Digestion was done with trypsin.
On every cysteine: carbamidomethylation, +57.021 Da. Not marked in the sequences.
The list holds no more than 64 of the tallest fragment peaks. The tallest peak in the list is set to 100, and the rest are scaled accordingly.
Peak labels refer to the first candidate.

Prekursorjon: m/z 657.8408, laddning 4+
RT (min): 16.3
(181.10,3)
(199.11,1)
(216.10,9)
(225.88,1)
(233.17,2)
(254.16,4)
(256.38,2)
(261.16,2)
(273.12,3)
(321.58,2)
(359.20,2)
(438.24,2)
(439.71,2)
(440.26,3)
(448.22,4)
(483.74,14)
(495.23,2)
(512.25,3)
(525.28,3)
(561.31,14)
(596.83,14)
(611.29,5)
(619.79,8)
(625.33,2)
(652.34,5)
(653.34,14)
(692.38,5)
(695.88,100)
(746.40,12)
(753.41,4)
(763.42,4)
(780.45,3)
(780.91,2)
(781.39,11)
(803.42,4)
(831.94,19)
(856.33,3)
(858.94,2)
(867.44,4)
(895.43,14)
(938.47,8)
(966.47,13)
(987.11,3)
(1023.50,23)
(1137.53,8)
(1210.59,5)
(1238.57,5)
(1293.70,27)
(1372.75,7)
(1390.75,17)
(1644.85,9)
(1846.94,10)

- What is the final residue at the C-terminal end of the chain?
  Arginine [R].

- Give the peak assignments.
  y3 at 359.20, y7 at 780.45, y8++ at 440.26, y11++ at 561.31, y12++ at 596.83, y13 at 1293.70, y14 at 1390.75, y14++ at 695.88, y15++ at 746.40, y16++ at 803.42, y17++ at 831.94, b2 at 254.16, b4 at 438.24, b5 at 525.28, b6 at 653.34, b7 at 781.39, b8 at 895.43, b8++ at 448.22, b9 at 966.47, b9++ at 483.74, b10 at 1023.50, b10++ at 512.25, b11 at 1137.53, b12 at 1238.57, b12++ at 619.79, y6-NH3 at 692.38, y7-NH3 at 763.42, y14-H2O at 1372.75, y17-H2O at 1644.85, y18-NH3++ at 858.94, b8-NH3++ at 439.71, b12-NH3++ at 611.29, a8 at 867.44, a9 at 938.47, a12 at 1210.59, internal TP-H2O at 181.10, internal TP at 199.11, internal SQ at 216.10, internal GNT at 273.12

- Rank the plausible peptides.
  RPPSSQQNAGNTPTAGNAVAPPRPSR (0.99)

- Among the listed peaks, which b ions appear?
  b2, b4, b5, b6, b7, b8, b9, b10, b11 and b12.

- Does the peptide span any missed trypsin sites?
  There are none.